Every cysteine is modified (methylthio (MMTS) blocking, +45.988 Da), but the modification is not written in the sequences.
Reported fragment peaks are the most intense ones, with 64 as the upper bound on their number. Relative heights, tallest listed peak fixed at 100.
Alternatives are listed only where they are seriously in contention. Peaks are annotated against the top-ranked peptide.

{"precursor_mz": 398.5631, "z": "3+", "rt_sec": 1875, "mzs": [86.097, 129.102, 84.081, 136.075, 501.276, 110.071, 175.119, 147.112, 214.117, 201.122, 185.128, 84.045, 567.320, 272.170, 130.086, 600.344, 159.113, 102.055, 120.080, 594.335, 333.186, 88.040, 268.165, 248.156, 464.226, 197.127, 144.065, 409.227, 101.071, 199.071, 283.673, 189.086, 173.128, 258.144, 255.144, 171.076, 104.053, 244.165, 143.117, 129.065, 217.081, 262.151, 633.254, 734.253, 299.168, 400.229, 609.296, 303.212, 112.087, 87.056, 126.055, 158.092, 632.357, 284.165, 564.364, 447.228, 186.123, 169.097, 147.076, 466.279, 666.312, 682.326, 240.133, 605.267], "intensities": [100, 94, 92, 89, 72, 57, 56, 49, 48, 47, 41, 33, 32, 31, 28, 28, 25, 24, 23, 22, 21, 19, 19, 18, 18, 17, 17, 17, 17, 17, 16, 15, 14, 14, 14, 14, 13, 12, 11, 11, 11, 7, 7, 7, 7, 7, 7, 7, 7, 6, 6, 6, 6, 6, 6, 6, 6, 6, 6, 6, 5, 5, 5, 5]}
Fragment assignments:
175.119  y1 +R
272.170  y2 +P
400.229  y3 +Q
501.276  y4 +T
600.344  y5 +V
262.151  b5²⁺
594.335  b6 +A
158.092  y1-NH3
255.144  y2-NH3
240.133  internal GSI-H2O
258.144  internal GSI
84.045  imm(Q-NH3)
84.081  imm(K-NH3)
86.097  imm(L/I)
101.071  imm(Q)
110.071  imm(H)
112.087  imm(R-NH3)
Peptide candidates:
- KHGSIAVTQPR, 99%
Modifications: none
Molecular formula: C51H88N18O15
Backbone bonds with an ion: 6 of 10
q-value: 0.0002
Residues the ladder does not order: K1-I5

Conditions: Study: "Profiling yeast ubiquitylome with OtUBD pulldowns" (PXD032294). The sample derives from Saccharomyces cerevisiae. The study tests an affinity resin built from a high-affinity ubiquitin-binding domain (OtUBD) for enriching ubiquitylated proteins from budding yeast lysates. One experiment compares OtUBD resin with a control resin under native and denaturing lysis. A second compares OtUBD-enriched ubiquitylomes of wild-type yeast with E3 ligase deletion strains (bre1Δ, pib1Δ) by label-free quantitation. Sample details: material: whole cell lysate, affinity pulldown eluate; medium: YPD; time: mid-exponential phase. Proteolysis was carried out with trypsin. Spectra from Q Exactive.